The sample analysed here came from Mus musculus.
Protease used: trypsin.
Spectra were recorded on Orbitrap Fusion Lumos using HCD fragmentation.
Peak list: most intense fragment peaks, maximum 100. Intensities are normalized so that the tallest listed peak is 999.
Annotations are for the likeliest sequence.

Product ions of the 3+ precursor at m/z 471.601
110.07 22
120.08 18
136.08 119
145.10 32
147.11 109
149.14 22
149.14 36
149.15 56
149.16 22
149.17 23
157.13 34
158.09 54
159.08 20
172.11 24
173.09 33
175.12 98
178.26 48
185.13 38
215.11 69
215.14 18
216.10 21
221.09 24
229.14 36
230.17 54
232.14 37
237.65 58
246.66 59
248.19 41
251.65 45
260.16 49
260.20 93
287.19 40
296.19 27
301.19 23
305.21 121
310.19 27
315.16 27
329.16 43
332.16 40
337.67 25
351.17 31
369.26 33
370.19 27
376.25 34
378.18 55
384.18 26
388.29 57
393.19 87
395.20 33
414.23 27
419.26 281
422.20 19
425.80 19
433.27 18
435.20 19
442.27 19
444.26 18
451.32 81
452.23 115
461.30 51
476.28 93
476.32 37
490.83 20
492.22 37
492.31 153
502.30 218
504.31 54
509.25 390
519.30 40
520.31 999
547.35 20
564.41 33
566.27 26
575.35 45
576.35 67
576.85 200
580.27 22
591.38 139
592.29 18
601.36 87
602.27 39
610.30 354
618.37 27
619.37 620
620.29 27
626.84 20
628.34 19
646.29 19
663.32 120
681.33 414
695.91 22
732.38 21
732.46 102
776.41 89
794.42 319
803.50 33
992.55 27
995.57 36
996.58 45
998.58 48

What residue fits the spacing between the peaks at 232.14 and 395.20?
The residue mass of tyrosine (Y) is 163.06, which matches the gap of 163.06.

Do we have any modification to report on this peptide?
Yep: a TMTpro tag on the N-terminus.

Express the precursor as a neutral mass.
The value is 1411.781 Da, the product of (m/z − 1.00728) and 3.

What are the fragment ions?
- 175.12: y1
- 232.14: y2
- 395.20: y3
- 452.23: y4
- 509.25: y5
- 610.30: y6
- 681.33: y7
- 794.42: y8
- 419.26: b1
- 520.31: b2
- 619.37: b3
- 732.46: b4
- 803.50: b5
- 158.09: y1-NH3
- 215.11: y2-NH3
- 378.18: y3-NH3
- 435.20: y4-NH3
- 492.22: y5-NH3
- 592.29: y6-H2O
- 663.32: y7-H2O
- 332.16: y7-H2O^2
- 776.41: y8-H2O
- 502.30: b2-H2O
- 601.36: b3-H2O
- 492.31: a2
- 591.38: a3
- 145.10: int AT-CO
- 157.13: int IA-CO
- 159.08: int TG
- 173.09: int AT
- 185.13: int IA
- 216.10: int TGG
- 221.09: int GY
- 136.08: imm Y
- 305.21: tag ion

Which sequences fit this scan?
(+304.21)-NTVIATGGYGR
P(correct): 99%

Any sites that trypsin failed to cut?
Zero missed sites.

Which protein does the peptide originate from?
Succinate dehydrogenase [ubiquinone] flavoprotein subunit, mitochondrial (Sdha, Q8K2B3), residues 251 to 261.

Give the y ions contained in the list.
y1, y2, y3, y4, y5, y6, y7 and y8.

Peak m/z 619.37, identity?
At m/z 619.37: b3, corresponding to the first 3 residues (NTV), charge 1+.